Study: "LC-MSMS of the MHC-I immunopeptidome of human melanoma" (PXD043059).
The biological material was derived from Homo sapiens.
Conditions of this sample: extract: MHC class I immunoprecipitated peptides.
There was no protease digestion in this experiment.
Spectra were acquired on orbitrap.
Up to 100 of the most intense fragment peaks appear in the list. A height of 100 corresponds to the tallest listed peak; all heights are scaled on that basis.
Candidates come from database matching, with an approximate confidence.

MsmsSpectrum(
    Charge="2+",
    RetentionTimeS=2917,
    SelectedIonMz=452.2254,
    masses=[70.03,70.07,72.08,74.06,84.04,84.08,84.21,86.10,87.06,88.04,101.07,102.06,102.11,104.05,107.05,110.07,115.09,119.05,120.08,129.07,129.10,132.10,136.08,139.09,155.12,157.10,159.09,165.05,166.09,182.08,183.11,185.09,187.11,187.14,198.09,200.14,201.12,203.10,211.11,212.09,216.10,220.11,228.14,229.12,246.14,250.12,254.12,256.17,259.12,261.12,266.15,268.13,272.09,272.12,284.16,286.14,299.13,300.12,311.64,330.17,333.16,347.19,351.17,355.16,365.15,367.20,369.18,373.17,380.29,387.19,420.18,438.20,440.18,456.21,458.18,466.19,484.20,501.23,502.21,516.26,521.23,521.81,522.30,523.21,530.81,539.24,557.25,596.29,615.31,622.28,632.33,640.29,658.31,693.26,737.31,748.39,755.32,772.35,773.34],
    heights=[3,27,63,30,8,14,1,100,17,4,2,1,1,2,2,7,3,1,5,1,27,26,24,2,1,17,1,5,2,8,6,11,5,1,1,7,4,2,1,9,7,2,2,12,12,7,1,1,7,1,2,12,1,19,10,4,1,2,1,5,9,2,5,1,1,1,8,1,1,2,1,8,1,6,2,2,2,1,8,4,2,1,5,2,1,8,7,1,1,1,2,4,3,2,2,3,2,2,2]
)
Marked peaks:
  132.10 y1 +L
  246.14 y2 +N
  347.19 y3 +T
  157.10 b2 +VG
  272.12 b3 +D
  369.18 b4 +P
  456.21 b5 +S
  557.25 b6 +T
  658.31 b7 +T
  772.35 b8 +N
  228.14 y2-H2O
  229.12 y2-NH3
  330.17 y3-NH3
  139.09 b2-H2O
  254.12 b3-H2O
  351.17 b4-H2O
  438.20 b5-H2O
  539.24 b6-H2O
  640.29 b7-H2O
  755.32 b8-NH3
  129.10 a2
  185.09 int PS
  198.09 int TN-H2O
  203.10 int TT
  216.10 int TN
  268.13 int PST-H2O
  286.14 int PST
  300.12 int DPS
  387.19 int PSTT
  501.23 int PSTTN
  70.07 immonium P
  72.08 immonium V
  74.06 immonium T
  86.10 immonium L/I
  87.06 immonium N
  88.04 immonium D
Sequences that fit: {"VGDPSTTNL": 0.99}
Mods: none
Monoisotopic mass: 902.4345 Da
Error: +1.9 ppm
Intensity explained: 68%
Bond coverage: 7 of 8
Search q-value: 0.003
Protein's organism: Homo sapiens